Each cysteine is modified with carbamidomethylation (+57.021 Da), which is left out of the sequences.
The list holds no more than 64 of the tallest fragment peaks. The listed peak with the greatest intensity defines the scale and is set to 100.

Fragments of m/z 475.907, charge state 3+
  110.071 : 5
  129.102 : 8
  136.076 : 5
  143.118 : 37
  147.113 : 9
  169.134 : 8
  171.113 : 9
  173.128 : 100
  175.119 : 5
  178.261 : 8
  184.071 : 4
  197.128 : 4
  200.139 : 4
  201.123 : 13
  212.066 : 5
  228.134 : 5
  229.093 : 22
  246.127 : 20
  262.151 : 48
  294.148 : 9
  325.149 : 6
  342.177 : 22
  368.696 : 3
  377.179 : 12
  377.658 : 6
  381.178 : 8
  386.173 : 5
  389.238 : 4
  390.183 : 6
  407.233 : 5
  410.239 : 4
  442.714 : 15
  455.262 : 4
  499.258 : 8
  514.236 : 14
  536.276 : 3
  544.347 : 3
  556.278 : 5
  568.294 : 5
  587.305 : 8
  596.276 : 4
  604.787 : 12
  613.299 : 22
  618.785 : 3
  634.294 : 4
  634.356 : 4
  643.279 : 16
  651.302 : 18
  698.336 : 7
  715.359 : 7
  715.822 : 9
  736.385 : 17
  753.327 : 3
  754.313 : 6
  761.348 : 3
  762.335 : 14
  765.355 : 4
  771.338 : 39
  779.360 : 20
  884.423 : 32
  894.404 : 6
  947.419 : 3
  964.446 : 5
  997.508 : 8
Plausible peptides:
  SINNLIQEHDSR (0.99)
Mods: none; From protein: Condensin complex subunit 2 (BRN1, P38170); Neutral mass: 1424.699 Da; Residues whose order the peaks leave open: S1-I2
Fragment assignments: [(110.071, "H immonium"), (173.128, "a2"), (175.119, "y1"), (200.139, "internal-IN-28"), (201.123, "b2"), (228.134, "internal-IN"), (229.093, "internal-NN"), (262.151, "y2"), (342.177, "internal-INN"), (377.179, "y3"), (377.658, "y6-17^2+"), (386.173, "y6^2+"), (442.714, "y7^2+"), (455.262, "internal-INNL"), (499.258, "y8^2+"), (514.236, "y4"), (556.278, "y9^2+"), (604.787, "y10-17^2+"), (613.299, "y10^2+"), (643.279, "y5"), (753.327, "y6-18"), (754.313, "y6-17"), (771.338, "y6"), (884.423, "y7"), (997.508, "y8")]

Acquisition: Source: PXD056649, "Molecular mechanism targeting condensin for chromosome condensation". The sample comes from Saccharomyces cerevisiae. Digestion of the proteins employed trypsin. Spectrometer: Orbitrap Fusion Lumos.